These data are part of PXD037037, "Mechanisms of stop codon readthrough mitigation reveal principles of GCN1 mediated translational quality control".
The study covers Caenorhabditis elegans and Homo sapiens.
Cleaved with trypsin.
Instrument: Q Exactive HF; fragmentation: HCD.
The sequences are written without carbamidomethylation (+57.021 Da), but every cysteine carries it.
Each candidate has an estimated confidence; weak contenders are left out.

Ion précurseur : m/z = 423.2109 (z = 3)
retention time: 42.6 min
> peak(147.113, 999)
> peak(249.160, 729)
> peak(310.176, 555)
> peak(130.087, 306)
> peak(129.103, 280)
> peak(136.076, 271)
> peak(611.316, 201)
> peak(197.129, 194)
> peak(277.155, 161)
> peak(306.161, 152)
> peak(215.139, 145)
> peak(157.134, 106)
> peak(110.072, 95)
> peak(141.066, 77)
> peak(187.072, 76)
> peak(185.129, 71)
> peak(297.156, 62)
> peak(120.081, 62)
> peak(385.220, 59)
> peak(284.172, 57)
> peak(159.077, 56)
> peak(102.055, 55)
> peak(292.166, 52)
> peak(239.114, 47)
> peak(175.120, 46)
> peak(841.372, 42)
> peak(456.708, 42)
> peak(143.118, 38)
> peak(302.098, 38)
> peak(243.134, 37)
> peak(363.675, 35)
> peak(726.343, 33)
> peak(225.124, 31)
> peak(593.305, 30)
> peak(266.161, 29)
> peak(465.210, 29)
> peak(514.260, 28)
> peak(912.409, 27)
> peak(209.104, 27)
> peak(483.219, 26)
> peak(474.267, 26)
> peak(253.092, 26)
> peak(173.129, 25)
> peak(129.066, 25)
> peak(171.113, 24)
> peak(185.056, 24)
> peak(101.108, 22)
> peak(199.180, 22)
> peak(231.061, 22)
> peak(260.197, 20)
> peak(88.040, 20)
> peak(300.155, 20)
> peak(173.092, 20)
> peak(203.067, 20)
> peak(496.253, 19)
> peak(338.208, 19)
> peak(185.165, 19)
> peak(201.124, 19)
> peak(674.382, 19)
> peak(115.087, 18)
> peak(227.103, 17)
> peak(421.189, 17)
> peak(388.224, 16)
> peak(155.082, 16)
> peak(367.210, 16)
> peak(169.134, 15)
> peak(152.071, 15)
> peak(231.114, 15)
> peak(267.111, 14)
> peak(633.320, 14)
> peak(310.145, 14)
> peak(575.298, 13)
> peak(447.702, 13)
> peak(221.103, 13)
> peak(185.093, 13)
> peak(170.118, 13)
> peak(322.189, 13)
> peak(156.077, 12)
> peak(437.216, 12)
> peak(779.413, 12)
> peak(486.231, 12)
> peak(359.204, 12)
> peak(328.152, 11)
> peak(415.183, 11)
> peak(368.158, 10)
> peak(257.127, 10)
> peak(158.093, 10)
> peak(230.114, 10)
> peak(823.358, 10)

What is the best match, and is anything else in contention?
ELLADDPETHK (near certain, 99%)

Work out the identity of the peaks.
147.113 = y1 +K; 284.172 = y2 +H; 385.220 = y3 +T; 514.260 = y4 +E; 611.316 = y5 +P; 306.161 = y5^2; 726.343 = y6 +D; 363.675 = y6^2; 841.372 = y7 +D; 421.189 = y7^2; 912.409 = y8 +A; 456.708 = y8^2; 243.134 = b2 +EL; 129.103 = y1-H2O; 130.087 = y1-NH3; 266.161 = y2-H2O; 367.210 = y3-H2O; 496.253 = y4-H2O; 593.305 = y5-H2O; 297.156 = y5-H2O^2; 823.358 = y7-H2O; 447.702 = y8-H2O^2; 225.124 = b2-H2O; 338.208 = b3-H2O; 102.055 = a1; 215.139 = a2; 157.134 = int(LA-CO); 159.077 = int(AD-CO); 185.129 = int(LA); 187.072 = int(AD); 203.067 = int(DD-CO); 221.103 = int(TH-H2O); 227.103 = int(PE); 231.061 = int(DD); 239.114 = int(TH); 300.155 = int(LAD); 302.098 = int(ADD); 328.152 = int(PET); 368.158 = int(ETH); 415.183 = int(LADD); 465.210 = int(PETH); 88.040 = immonium D; 101.108 = immonium K; 110.072 = immonium H

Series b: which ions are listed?
b2.

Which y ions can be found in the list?
y1, y2, y3, y4, y5, y6, y7 and y8.

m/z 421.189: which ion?
m/z 421.189 is assigned as y7^2, that is, the last 7 residues (DDPETHK), charge 2+.

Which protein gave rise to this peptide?
NADPH-dependent 3-demethoxyubiquinone 3-hydroxylase, mitochondrial (clk-1, P48376, Caenorhabditis elegans), residues 125 to 135.